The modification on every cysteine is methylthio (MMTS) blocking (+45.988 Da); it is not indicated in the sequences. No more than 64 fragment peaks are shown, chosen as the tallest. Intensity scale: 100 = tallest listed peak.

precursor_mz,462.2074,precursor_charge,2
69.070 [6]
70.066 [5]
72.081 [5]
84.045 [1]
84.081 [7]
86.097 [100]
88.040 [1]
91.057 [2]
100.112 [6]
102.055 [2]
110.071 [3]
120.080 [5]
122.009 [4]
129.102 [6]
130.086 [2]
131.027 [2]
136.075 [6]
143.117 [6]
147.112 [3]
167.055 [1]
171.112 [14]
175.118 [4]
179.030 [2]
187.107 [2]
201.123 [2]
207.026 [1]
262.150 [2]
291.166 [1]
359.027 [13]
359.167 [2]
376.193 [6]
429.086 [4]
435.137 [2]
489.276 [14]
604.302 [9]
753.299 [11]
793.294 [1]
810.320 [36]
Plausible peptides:
* IGCDINSR [secure]
Modifications: only the fixed ones; Formula: C35H62N12O13S2; Calculated mass: 922.4001 Da; Error: +0.2 ppm; Backbone bonds with an ion: 7 of 7; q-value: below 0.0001; Taxon: Saccharomyces cerevisiae
Marked peaks: imm(L/I) at 86.097, imm(D) at 88.040, a2 at 143.117, b2 at 171.112, y1 at 175.118, int. GC-28 at 179.030, int. GC at 207.026, y2 at 262.150, y3-17 at 359.167, y3 at 376.193, b4 at 435.137, y4 at 489.276, y5 at 604.302, y6 at 753.299, y7-17 at 793.294, y7 at 810.320

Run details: Organism(s): Saccharomyces cerevisiae. Sample conditions: material: whole cell lysate, affinity pulldown eluate; medium: YPD; time: mid-exponential phase. Peptides were generated by digestion with trypsin. The mass spectrometer used for acquisition was Q Exactive.